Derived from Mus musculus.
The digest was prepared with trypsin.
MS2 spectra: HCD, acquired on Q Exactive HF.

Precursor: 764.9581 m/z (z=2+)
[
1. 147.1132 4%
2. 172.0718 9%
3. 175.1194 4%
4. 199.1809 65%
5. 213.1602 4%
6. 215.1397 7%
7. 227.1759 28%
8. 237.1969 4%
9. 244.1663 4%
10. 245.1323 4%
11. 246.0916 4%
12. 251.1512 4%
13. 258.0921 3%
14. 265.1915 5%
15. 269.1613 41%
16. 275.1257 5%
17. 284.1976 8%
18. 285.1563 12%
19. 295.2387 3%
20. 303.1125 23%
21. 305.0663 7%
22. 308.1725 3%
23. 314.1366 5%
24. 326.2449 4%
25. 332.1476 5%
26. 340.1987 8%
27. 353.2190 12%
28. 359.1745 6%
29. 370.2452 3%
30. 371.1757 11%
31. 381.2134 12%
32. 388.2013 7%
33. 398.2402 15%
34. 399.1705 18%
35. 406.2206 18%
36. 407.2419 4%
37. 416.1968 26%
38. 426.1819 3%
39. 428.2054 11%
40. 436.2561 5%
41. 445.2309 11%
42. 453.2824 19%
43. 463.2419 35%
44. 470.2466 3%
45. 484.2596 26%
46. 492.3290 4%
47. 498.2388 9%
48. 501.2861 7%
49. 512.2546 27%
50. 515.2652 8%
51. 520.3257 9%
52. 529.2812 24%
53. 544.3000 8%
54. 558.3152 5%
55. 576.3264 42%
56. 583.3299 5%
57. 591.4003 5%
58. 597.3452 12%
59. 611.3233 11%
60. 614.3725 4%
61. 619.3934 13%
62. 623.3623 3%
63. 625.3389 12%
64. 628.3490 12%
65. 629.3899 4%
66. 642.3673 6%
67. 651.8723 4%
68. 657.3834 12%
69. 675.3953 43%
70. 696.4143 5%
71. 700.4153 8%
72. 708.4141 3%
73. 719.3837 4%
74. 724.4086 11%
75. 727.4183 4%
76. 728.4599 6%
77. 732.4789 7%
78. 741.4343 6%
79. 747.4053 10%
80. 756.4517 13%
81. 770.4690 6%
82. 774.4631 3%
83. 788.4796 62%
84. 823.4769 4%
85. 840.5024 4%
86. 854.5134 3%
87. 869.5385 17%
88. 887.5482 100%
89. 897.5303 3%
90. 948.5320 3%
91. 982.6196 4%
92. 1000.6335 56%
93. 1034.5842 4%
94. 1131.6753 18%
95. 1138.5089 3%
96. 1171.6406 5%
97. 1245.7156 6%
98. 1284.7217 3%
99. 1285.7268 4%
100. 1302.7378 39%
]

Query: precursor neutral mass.
1527.902 Da, found by subtracting 1.00728 from the m/z and multiplying the difference by 2.

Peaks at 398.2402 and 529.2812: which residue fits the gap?
The gap amounts to 131.0410; the matching residue is methionine (M) at residue mass 131.0405.

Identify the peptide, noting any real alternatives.
LLGNMIVIVLGHHL
Probability correct: 0.99
Could also be: nothing close

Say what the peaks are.
y2 +HL 269.1613; y3 +H 406.2206; y4 +G 463.2419; y5 +L 576.3264; y6 +V 675.3953; y7 +I 788.4796; y8 +V 887.5482; y9 +I 1000.6335; y10 +M 1131.6753; y11 +N 1245.7156; y11++ 623.3623; y12 +G 1302.7378; y12++ 651.8723; y13++ +L 708.4141; b2 +LL 227.1759; b3 +G 284.1976; b4 +N 398.2402; b5 +M 529.2812; b6 +I 642.3673; b7 +V 741.4343; b8 +I 854.5134; y2-H2O 251.1512; y4-H2O 445.2309; b4-NH3 381.2134; b5-NH3 512.2546; b6-NH3 625.3389; b7-NH3 724.4086; a2 199.1809; a4 370.2452; a5 501.2861; a6 614.3725; internal GN 172.0718; internal IV 213.1602; internal MI 245.1323; internal NM 246.0916; internal HH 275.1257; internal LGN 285.1563; internal GNM 303.1125; internal LGH 308.1725; internal IVI 326.2449; internal GHH 332.1476; internal NMI 359.1745; internal VLGH 407.2419; internal LGNM 416.1968

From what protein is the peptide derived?
Hemoglobin subunit beta-1 (Hbb-b1, P02088), residues 106 to 119 (other genes whose proteins hold it: 3).